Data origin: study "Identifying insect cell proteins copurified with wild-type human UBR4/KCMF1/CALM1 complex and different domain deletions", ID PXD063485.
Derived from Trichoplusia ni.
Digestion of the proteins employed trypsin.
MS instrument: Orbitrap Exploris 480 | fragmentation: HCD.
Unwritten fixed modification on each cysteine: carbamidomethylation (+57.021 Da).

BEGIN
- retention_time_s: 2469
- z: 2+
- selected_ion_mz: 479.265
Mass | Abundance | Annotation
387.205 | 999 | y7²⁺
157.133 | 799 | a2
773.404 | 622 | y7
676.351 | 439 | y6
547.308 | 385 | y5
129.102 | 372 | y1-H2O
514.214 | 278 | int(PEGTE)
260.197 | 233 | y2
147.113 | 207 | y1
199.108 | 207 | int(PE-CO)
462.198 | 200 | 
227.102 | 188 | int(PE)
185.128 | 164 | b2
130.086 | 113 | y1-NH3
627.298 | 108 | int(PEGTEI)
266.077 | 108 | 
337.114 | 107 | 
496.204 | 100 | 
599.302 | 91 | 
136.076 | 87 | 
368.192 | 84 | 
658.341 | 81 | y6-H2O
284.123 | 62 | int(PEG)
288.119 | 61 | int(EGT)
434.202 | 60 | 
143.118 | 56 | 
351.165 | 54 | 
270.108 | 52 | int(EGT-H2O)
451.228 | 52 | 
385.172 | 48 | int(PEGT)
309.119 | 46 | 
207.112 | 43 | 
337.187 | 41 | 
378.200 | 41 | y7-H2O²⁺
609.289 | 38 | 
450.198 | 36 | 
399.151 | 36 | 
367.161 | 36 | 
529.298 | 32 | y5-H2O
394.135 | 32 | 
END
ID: ALPEGTEIK [firm, 99%]
Modified residues: none
From protein: Coatomer subunit beta' (LOC113504086, A0A7E5WNS7)
Taxon: Trichoplusia ni
Order not fixed by the main ion series: A1-L2, G5-E7